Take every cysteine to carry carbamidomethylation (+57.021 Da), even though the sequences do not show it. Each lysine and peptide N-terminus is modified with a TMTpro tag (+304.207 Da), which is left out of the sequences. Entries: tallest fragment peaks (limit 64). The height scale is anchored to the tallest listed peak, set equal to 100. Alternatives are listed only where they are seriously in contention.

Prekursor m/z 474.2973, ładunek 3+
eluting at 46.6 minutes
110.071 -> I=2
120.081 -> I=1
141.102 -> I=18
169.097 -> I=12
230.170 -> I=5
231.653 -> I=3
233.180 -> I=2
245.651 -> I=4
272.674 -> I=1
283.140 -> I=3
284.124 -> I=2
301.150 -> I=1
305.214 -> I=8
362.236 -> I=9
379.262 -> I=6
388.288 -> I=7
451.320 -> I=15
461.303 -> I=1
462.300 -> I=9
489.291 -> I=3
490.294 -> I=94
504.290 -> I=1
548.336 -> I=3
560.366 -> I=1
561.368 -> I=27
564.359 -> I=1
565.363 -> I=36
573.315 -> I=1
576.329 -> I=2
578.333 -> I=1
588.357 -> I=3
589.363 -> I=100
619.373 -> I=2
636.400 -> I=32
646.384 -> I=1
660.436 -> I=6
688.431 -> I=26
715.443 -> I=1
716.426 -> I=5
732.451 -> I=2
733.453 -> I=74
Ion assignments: y1 (451.32); y2 (565.36); y3 (636.40); y4 (733.45); b1 (362.24); b2 (490.29); b3 (589.36); b4 (688.43); y2-NH3 (548.34); y3-NH3 (619.37); y4-H2O (715.44); y4-NH3 (716.43); a2 (462.30); a3 (561.37); a4 (660.44); int. PA-CO (141.10); int. PA (169.10); int. PAN (283.14); tag ion (305.21)
Best candidate: GQVVPANK [confident]
Calculated monoisotopic mass: 1419.8695 Da | Error: +0.4 ppm | Matched intensity: 90% | Bond coverage: 7 of 7 | Order not fixed by the main ion series: none

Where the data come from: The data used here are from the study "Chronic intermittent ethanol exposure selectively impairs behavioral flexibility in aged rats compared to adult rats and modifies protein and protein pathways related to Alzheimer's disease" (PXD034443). Biological source: Rattus norvegicus. The sample: material: hippocampus; time: young adult (8 weeks old at start); tmt mix: ethanol gavage and water gavage rats; fraction: 8. The protein sample was treated with trypsin for digestion. MS/MS acquired on Q Exactive HF.